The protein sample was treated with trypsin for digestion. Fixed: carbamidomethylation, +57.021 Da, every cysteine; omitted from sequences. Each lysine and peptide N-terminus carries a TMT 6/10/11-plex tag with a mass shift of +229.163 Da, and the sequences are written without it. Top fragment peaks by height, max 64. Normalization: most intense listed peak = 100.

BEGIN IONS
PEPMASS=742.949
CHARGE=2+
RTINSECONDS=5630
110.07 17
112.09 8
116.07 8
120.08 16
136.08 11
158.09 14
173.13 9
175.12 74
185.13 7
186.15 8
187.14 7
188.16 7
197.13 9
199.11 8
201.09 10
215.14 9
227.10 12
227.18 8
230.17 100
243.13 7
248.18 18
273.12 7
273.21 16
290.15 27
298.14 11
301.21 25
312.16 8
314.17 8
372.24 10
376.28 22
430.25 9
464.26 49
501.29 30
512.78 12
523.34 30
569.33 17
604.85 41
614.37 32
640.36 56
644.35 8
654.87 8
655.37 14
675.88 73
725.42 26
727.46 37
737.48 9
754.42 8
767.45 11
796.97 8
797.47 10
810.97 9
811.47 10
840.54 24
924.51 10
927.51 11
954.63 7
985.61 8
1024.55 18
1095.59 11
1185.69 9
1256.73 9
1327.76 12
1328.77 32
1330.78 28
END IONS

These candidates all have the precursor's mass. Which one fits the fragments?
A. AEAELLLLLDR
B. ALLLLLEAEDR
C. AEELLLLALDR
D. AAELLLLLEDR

D fits best. Counting the matched b and y ions gives 5 for A, 3 for B, 4 for C and 8 for D.

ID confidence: 0.99
Fragment matches: 175.12: y1; 290.15: y2; 301.21: b1; 372.24: b2; 501.29: b3; 614.37: b4; 727.46: b5; 840.54: b6; 158.09: y1-NH3; 273.12: y2-NH3; 273.21: a1; 314.17: int(AEL); 112.09: imm(R-NH3); 230.17: intact tag
Another precursor seems to contribute: RTVEPDPIAAAVLAELAGAEGITAHLR, charge 4, m/z 743.42; its peaks: 767.45: y7; 927.51: b6; 1024.55: y10; 1095.59: y11